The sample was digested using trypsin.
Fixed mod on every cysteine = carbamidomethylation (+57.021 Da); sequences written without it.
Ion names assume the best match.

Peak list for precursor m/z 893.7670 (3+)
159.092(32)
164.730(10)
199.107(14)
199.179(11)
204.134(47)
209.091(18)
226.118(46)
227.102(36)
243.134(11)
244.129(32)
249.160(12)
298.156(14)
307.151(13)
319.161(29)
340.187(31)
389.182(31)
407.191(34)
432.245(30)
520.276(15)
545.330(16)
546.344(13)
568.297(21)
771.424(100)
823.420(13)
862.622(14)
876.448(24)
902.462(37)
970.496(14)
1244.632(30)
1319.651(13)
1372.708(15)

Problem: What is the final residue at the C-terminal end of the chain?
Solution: Residue: lysine (K).

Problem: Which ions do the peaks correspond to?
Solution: 159.092 imm. W, 204.134 y2, 226.118 b2-H2O, 227.102 b2-NH3, 243.134 int LE, 244.129 b2, 319.161 y3, 340.187 int PEI, 389.182 b3-H2O, 407.191 b3, 432.245 y4, 520.276 b4, 545.330 y5, 568.297 int PEILD, 771.424 y7, 902.462 y8, 1372.708 y12

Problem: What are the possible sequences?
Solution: DKYLLEDDEWKNDIMPEILDGK [secure, 99%]

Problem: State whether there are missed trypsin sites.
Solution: 2 in total, after K2 and K11.

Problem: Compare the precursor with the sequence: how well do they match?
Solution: The expected m/z is 893.7668, making the error +0.2 ppm.

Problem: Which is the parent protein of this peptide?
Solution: Nucleolar GTP-binding protein 1 (NOG1, Q02892), residues 418 to 439.

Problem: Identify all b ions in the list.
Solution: b2, b3 and b4.